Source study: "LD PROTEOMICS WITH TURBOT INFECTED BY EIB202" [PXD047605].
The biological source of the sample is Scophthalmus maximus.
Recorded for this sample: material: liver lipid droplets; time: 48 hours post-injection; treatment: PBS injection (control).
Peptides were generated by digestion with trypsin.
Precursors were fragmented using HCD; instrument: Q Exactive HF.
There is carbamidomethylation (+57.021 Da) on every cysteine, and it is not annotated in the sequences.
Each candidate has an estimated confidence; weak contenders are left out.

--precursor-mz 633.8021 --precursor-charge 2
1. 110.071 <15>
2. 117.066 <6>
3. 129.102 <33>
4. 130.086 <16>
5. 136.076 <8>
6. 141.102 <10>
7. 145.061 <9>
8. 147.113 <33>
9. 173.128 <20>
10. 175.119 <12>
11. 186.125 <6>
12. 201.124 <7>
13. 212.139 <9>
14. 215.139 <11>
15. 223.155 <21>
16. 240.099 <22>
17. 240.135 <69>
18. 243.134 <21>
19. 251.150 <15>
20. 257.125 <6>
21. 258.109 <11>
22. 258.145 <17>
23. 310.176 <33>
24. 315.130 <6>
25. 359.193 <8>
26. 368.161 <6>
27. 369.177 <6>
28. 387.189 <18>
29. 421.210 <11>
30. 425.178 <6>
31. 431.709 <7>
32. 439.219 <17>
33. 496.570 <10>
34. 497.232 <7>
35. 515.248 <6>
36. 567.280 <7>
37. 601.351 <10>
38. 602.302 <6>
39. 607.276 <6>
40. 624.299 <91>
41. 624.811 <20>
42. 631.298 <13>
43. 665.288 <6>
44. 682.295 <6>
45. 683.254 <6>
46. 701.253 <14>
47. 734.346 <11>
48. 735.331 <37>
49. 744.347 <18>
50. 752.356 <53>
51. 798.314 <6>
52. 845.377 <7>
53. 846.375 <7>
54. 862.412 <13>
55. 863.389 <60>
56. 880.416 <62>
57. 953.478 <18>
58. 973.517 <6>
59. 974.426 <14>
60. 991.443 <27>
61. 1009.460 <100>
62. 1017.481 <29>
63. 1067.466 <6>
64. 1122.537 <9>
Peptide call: GSIEQQGQEYK
Conf.: confident, 99%
Chemical formula: C53H83N15O21 | Error: +0.7 ppm | Share of listed intensity explained: 74% | Backbone bonds with an ion: 9 of 10 | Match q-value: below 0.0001 | Neutral mass: 1265.590 Da | Residues the ladder does not order: G1-S2
Peak identities:
- y1, 147.11
- y2, 310.18
- y3, 439.22
- y4, 567.28
- y5, 624.30
- y6, 752.36
- y7, 880.42
- y8, 1009.46
- y9, 1122.54
- b2, 145.06
- b3, 258.15
- b4, 387.19
- b5, 515.25
- y1-H2O, 129.10
- y1-NH3, 130.09
- y3-H2O, 421.21
- y5-NH3, 607.28
- y6-H2O, 734.35
- y6-NH3, 735.33
- y7-H2O, 862.41
- y7-NH3, 863.39
- y7-H2O(2+), 431.71
- y8-H2O, 991.44
- b3-H2O, 240.14
- b4-H2O, 369.18
- b5-H2O, 497.23
- a2, 117.07
- a4, 359.19
- SI-CO internal, 173.13
- SI internal, 201.12
- IE-CO internal, 215.14
- EQ-H2O internal, 240.10
- IE internal, 243.13
- QQ internal, 257.13
- EQ internal, 258.11
- GQE internal, 315.13
- imm(Y), 136.08